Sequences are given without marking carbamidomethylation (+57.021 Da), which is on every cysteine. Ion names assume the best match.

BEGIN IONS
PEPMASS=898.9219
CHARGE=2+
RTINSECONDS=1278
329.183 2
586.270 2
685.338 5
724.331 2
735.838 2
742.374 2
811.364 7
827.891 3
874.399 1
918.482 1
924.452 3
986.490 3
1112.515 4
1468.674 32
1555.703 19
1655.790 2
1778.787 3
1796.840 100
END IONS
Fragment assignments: 329.183 = b4; 586.270 = b6; 685.338 = b7; 724.331 = y6; 811.364 = y7; 827.891 = y15 2+; 924.452 = y8; 986.490 = b10; 1112.515 = y10; 1468.674 = y13; 1555.703 = y14; 1796.840 = precursor
Top hit: AAVSPCVGMISSCQTTK (99%)
Elemental formula: C72H125N21O26S3
Intensity explained: 94%
Backbone bonds with an ion: 8 of 16
Neutral mass: 1795.829 Da
Residues whose order the peaks leave open: P5-C6, G8-M9, S12-K17

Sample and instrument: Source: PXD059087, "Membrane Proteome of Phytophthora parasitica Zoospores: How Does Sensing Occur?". Species of origin: Phytophthora nicotianae. Conditions of this sample: material: zoospore flagella membrane fraction; time: zoospore stage; medium: V8 liquid medium, then 2% water agar for 7 days, zoospores released in water; extract: membrane-enriched (Mem-PER), SDS-PAGE gel band in-gel tryptic digest. For digestion, trypsin was used. Recorded on timsTOF Pro.